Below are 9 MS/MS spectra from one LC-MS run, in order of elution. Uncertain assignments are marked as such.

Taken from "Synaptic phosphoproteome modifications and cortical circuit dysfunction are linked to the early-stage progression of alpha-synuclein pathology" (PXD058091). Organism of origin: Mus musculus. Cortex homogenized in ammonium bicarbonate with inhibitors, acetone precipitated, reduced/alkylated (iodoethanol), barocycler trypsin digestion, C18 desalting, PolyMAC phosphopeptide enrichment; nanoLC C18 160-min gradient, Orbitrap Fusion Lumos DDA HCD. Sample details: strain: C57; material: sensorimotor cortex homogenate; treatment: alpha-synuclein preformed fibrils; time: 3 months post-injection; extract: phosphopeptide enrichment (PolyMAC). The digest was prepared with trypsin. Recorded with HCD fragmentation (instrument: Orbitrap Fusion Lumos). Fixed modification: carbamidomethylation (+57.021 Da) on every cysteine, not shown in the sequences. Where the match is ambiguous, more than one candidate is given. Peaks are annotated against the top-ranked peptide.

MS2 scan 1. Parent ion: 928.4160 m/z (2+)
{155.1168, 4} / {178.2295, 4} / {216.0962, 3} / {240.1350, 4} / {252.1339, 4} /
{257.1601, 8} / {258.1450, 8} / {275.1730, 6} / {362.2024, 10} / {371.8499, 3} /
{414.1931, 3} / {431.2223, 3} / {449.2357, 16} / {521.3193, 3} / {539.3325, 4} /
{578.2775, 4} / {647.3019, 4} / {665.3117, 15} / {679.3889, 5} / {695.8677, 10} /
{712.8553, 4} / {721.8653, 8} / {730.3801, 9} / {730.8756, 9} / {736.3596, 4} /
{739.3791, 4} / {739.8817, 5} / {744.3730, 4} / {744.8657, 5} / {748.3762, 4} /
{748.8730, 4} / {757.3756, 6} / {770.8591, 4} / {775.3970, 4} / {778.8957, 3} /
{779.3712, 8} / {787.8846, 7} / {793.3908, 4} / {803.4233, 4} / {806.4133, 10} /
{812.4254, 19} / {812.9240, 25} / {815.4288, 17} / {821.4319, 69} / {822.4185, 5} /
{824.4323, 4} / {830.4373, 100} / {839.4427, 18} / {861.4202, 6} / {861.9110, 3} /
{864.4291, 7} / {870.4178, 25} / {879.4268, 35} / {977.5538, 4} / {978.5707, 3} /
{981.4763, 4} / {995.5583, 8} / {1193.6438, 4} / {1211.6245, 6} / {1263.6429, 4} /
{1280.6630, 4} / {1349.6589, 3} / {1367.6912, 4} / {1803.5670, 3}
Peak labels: 257.1601 is y2-H2O; 258.1450 is y2-NH3; 275.1730 is y2; 362.2024 is y3; 431.2223 is y4-H2O; 449.2357 is y4; 539.3325 is b5-H3PO4; 578.2775 is y5; 647.3019 is y6-H2O; 665.3117 is y6; 695.8677 is y13-H3PO4²⁺; 744.8657 is y13²⁺; 775.3970 is y7-H2O; 779.3712 is y14-H3PO4²⁺; 793.3908 is y7; 879.4268 is parent-H3PO4²⁺; 981.4763 is y9
Top candidate: LSS[Phospho]LRAS[Phospho]TSKSESSQK
Estimated confidence: about even, 50%
Next best: LS[Phospho]SLRAS[Phospho]TSKSESSQK [less likely, 30%]; LSS[Phospho]LRASTS[Phospho]KSESSQK [less likely, 5%]
From protein: Small ribosomal subunit protein eS6 (Rps6, P62754)

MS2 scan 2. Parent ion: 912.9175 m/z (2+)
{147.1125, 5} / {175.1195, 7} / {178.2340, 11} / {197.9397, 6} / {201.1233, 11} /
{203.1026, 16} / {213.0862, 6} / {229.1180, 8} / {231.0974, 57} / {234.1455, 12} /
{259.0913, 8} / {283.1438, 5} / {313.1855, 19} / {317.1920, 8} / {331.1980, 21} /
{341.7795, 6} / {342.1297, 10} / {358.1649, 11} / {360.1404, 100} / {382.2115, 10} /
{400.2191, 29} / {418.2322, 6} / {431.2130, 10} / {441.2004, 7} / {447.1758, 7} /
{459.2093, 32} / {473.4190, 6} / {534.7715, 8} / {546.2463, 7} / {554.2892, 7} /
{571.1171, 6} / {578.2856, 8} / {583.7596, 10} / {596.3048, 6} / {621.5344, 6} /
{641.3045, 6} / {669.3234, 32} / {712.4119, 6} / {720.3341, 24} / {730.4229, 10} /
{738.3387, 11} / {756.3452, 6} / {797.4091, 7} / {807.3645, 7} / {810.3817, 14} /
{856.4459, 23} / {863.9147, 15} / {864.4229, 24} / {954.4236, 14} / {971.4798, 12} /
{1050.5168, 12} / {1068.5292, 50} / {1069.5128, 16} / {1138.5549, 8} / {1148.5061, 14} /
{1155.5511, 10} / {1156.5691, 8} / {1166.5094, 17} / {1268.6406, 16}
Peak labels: 147.1125 is y1; 201.1233 is internal-LS; 203.1026 is a2; 213.0862 is b2-H2O; 229.1180 is internal-EV; 231.0974 is b2; 234.1455 is y2; 259.0913 is internal-EE; 313.1855 is y3-H2O; 331.1980 is y3; 342.1297 is b3-H2O; 360.1404 is b3; 400.2191 is y4-H3PO4; 431.2130 is a4; 441.2004 is b4-H2O; 459.2093 is b4; 534.7715 is y11-H3PO4²⁺; 554.2892 is b5-H2O; 578.2856 is y12-H3PO4²⁺; 583.7596 is y11²⁺; 810.3817 is y7; 856.4459 is y9-H3PO4; 954.4236 is y9; 971.4798 is y10-H3PO4; 1068.5292 is y11-H3PO4; 1148.5061 is y11-H2O; 1166.5094 is y11; 1268.6406 is y13-H3PO4
Top candidate: TEEVLSPDGSPSKS[Phospho]PSK
Estimated confidence: highly likely, 90%
From protein: Gamma-adducin (Add3, Q9QYB5) | Order not shown by the fragments: T1-E2, L5-S6, P7-D8, G9-S10, P11-S14

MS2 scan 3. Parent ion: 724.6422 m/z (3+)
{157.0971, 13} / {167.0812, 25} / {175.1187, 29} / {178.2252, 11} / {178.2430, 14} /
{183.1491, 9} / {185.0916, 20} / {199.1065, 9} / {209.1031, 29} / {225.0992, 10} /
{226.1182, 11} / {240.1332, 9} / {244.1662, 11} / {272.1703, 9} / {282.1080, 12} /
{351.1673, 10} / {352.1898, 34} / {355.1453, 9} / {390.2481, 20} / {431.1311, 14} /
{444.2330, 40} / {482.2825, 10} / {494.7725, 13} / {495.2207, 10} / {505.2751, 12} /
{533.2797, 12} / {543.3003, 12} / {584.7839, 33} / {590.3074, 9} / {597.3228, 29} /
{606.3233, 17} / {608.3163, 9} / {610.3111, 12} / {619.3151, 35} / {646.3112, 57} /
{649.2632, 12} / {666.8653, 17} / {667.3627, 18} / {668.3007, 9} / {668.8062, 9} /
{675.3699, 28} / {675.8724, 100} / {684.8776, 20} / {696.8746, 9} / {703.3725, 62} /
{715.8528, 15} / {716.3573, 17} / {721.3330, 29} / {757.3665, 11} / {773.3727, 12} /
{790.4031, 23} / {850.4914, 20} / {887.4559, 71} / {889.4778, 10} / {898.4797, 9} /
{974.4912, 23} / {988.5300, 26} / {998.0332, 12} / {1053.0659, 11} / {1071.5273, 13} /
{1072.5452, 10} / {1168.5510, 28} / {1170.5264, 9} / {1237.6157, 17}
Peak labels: 175.1187 is y1; 352.1898 is y6²⁺; 355.1453 is b4-H2O; 390.2481 is y3; 444.2330 is y8²⁺; 505.2751 is y4; 606.3233 is y5; 619.3151 is y12-H3PO4²⁺; 649.2632 is internal-PSSS[Phospho]PI; 668.3007 is y12²⁺; 668.8062 is y12²⁺+i; 703.3725 is y6; 773.3727 is y14²⁺; 790.4031 is y7; 887.4559 is y8; 974.4912 is y9; 1071.5273 is y10; 1237.6157 is y12-H3PO4
Top candidate: MGPSSS[Phospho]PIPS[Phospho]PSPSPTDSKR
Estimated confidence: about even, 55%
Next best: MGPS[Phospho]SSPIPS[Phospho]PSPSPTDSKR [less likely, 25%]; MGPSS[Phospho]SPIPS[Phospho]PSPSPTDSKR [less likely, 15%]
From protein: Protein kinase C gamma type (Prkcg, P63318)

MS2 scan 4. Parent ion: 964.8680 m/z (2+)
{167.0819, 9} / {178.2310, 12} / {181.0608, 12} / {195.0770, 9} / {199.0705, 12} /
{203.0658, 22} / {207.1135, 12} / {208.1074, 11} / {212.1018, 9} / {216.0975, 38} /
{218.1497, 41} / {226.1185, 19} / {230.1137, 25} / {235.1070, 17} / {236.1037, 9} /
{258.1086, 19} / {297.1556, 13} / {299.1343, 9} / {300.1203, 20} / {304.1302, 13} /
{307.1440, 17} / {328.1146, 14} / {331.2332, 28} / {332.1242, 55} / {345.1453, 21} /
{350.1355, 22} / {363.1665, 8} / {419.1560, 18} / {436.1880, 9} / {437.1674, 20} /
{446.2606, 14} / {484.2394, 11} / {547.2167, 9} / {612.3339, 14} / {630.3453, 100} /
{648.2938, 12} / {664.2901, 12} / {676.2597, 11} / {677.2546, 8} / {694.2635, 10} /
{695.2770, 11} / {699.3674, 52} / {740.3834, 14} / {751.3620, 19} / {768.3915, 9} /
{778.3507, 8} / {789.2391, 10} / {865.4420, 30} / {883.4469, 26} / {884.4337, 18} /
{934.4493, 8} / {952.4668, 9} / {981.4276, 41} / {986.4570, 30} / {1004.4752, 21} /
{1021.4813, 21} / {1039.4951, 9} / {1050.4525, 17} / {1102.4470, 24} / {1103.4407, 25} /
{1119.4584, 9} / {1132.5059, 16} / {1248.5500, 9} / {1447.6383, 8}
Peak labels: 203.0658 is b2; 207.1135 is internal-SF-CO; 216.0975 is internal-SQ; 218.1497 is y2; 230.1137 is internal-QE-CO; 235.1070 is internal-SF; 258.1086 is internal-QE; 300.1203 is internal-PSD; 331.2332 is y3; 332.1242 is b3-H2O; 350.1355 is b3; 363.1665 is internal-FSQ; 419.1560 is b4-H2O; 437.1674 is b4; 446.2606 is y4; 484.2394 is internal-PSDLA; 547.2167 is b5-H2O; 612.3339 is y6-H2O; 630.3453 is y6; 676.2597 is b6-H2O; 694.2635 is b6; 699.3674 is y7-H3PO4; 883.4469 is y9-H3PO4; 981.4276 is y9; 1050.4525 is y10-H3PO4
Top candidate: DSFSQESS[Phospho]PSS[Phospho]PSDLAK
Estimated confidence: highly likely, 90%
Next best: DSFSQES[Phospho]SPSS[Phospho]PSDLAK [less likely, 5%]
From protein: Protein piccolo (Pclo, Q9QYX7) | Order not shown by the fragments: D1-S2, Q5-E6, S7-S8, P9-S11, P12-S13, A16-K17

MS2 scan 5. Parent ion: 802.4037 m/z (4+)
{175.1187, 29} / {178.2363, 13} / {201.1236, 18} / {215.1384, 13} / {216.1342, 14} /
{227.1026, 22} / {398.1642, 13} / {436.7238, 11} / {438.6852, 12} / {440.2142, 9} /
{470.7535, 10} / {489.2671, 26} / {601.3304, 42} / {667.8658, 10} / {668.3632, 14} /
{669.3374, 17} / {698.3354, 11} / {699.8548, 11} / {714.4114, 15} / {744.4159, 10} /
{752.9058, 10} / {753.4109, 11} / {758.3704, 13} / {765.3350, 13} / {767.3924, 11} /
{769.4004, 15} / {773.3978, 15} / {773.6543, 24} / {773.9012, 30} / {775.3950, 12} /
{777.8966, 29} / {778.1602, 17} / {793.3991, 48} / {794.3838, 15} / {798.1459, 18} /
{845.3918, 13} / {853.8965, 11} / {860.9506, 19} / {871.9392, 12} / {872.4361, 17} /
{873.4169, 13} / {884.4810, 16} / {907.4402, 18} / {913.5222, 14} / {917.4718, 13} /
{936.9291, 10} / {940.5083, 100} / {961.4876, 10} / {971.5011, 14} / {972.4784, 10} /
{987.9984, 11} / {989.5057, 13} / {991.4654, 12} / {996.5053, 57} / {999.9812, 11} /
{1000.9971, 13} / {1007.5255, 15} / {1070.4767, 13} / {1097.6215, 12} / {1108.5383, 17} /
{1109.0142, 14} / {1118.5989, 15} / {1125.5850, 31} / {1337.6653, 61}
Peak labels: 175.1187 is y1; 215.1384 is internal-LT; 216.1342 is internal-SK; 227.1026 is internal-PE; 398.1642 is internal-PDGQ; 440.2142 is internal-PSSPA; 470.7535 is y8²⁺; 601.3304 is y5; 669.3374 is y12²⁺; 714.4114 is y6; 793.3991 is b8-H3PO4; 798.1459 is parent-NH3⁴⁺; 860.9506 is y16²⁺; 940.5083 is y8; 987.9984 is y19-NH3²⁺; 989.5057 is b10-H3PO4; 996.5053 is y19²⁺; 1070.4767 is b10-NH3; 1125.5850 is y10; 1337.6653 is y12
Top candidate: QGRPS[Phospho]PTSPVKPSSPASKPDGQPELPLTDR
Estimated confidence: less likely, 35%
Next best: QGRPSPTS[Phospho]PVKPSSPASKPDGQPELPLTDR [less likely, 20%]; QGRPSPTSPVKPSS[Phospho]PASKPDGQPELPLTDR [less likely, 20%]

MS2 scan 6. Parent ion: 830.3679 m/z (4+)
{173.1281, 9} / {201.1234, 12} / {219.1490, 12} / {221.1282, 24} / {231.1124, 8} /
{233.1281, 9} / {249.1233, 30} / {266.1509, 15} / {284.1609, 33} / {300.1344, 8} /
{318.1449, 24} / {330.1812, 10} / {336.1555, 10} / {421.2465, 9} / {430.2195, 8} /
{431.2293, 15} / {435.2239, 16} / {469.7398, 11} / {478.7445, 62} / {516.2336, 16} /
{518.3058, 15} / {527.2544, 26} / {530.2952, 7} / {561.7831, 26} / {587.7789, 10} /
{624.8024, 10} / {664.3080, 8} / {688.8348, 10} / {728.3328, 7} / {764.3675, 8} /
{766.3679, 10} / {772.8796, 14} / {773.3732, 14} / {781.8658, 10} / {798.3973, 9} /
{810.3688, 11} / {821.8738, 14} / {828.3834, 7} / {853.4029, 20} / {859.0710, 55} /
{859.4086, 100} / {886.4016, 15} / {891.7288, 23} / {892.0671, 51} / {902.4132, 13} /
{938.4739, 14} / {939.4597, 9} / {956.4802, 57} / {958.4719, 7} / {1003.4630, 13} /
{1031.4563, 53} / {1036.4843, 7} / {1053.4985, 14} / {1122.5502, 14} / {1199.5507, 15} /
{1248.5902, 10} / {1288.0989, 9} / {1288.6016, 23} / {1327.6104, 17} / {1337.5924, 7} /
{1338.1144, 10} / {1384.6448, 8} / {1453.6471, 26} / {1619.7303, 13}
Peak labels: 173.1281 is a2; 201.1234 is b2; 284.1609 is b3-H2O; 318.1449 is internal-STF-H2O; 336.1555 is internal-STF; 430.2195 is y7²⁺; 431.2293 is b4-H2O; 435.2239 is internal-STFV; 469.7398 is y8-H2O²⁺; 478.7445 is y8²⁺; 518.3058 is y4; 530.2952 is b5-H2O; 561.7831 is y10-H3PO4²⁺; 821.8738 is y16-H3PO4²⁺; 938.4739 is y8-H2O; 939.4597 is y8-NH3; 956.4802 is y8; 1122.5502 is y10-H3PO4
Top candidate: LSTFVPYQDRGGQEPAGAGS[Phospho]PS[Phospho]PPEDRNTK
Estimated confidence: about even, 55%

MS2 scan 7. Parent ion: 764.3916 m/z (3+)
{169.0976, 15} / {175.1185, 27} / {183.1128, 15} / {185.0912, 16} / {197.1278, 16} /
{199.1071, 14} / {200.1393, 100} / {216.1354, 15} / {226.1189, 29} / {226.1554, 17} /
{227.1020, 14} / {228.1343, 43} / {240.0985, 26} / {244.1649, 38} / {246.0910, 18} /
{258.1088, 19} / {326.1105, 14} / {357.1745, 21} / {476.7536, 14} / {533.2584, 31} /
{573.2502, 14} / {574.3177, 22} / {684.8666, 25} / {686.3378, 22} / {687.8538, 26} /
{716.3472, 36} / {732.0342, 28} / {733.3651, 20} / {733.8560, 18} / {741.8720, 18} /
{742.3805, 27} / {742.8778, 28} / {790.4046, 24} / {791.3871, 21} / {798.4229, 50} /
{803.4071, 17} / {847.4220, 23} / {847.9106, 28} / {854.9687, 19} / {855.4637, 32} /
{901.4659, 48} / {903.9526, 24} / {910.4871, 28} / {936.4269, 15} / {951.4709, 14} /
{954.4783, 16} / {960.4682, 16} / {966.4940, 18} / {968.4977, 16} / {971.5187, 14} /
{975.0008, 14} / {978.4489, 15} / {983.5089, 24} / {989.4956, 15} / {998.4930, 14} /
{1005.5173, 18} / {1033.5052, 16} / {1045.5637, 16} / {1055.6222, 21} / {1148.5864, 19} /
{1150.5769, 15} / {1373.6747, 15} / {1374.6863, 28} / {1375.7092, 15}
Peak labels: 175.1185 is y1; 847.9106 is y19²⁺; 954.4783 is y22²⁺; 1373.6747 is b18; 1375.7092 is y16
Top candidate: AVAAAAAATAM[Oxidation]SAAGGGGASAARSISR
Estimated confidence: about even, 60%

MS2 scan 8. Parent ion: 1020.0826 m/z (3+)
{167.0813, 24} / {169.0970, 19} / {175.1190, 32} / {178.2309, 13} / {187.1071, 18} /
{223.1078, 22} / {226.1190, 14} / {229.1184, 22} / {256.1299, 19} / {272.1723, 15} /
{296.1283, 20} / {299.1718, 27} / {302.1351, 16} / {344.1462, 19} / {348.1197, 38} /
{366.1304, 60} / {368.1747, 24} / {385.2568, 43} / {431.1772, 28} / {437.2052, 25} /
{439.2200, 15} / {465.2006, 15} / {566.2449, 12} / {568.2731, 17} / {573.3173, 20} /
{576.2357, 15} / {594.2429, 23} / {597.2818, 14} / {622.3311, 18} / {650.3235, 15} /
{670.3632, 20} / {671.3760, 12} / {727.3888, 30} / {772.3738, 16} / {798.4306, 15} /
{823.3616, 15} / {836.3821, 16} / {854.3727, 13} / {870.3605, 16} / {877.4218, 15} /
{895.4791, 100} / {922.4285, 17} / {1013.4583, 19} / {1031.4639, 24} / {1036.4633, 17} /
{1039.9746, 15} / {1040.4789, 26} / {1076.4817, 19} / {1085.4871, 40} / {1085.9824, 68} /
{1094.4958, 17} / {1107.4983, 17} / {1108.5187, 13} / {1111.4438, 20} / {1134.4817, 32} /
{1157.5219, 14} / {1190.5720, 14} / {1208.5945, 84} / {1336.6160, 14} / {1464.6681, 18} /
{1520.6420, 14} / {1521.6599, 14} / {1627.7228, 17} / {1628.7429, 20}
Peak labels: 175.1190 is y1; 223.1078 is a2; 256.1299 is internal-PAS; 302.1351 is internal-SDV; 344.1462 is internal-DVE; 348.1197 is b3-H2O; 366.1304 is b3; 385.2568 is y3; 431.1772 is internal-SDVE; 437.2052 is a4; 465.2006 is b4; 566.2449 is a5; 576.2357 is b5-H2O; 594.2429 is b5; 772.3738 is y7-H3PO4; 870.3605 is y7; 1031.4639 is y10-H3PO4; 1134.4817 is y22-H3PO4²⁺
Top candidate: YSDVEVPASVTGHSFAS[Phospho]DGDSGTCS[Phospho]PLR
Estimated confidence: about even, 60%
Next best: YSDVEVPASVTGHSFASDGDS[Phospho]GTCS[Phospho]PLR [less likely, 5%]; YSDVEVPASVTGHS[Phospho]FASDGDSGTCS[Phospho]PLR [less likely, 5%]
Another precursor seems to contribute: AVQLYQQTANVFENEER/2 at m/z 1020.00, with 299.1718 is b3; 823.3616 is y6; 922.4285 is y7; 1336.6160 is y11; 1464.6681 is y12

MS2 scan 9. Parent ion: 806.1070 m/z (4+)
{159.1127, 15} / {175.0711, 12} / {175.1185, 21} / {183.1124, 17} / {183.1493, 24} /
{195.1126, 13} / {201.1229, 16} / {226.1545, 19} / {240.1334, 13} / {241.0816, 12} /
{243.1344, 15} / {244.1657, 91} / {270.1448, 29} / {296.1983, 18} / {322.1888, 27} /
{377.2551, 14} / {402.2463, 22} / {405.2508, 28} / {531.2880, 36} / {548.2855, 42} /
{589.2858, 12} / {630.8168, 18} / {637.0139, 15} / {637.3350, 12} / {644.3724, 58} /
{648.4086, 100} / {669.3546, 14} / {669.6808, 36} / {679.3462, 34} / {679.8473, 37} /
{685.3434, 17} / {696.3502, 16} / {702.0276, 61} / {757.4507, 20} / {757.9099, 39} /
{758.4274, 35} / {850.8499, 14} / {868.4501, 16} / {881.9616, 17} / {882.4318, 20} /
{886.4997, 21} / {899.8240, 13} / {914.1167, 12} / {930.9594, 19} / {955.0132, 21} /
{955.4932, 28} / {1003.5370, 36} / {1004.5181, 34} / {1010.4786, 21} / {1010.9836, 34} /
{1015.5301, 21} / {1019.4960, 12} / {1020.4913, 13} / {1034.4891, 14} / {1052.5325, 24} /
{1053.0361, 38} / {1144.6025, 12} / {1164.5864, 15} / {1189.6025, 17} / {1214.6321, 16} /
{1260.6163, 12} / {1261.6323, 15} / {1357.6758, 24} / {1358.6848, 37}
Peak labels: 175.1185 is y1; 402.2463 is y3; 531.2880 is y4; 644.3724 is y5; 757.4507 is y6; 886.4997 is y7; 1015.5301 is y8; 1214.6321 is y10
Top candidate: S[Phospho]VVNS[Phospho]PHHSTQSDTCPLAQEEILEINR
Estimated confidence: less likely, 35%
Next best: SVVNS[Phospho]PHHS[Phospho]TQSDTCPLAQEEILEINR [less likely, 10%]; SVVNS[Phospho]PHHSTQS[Phospho]DTCPLAQEEILEINR [less likely, 10%]; SVVNS[Phospho]PHHSTQSDT[Phospho]CPLAQEEILEINR [less likely, 5%]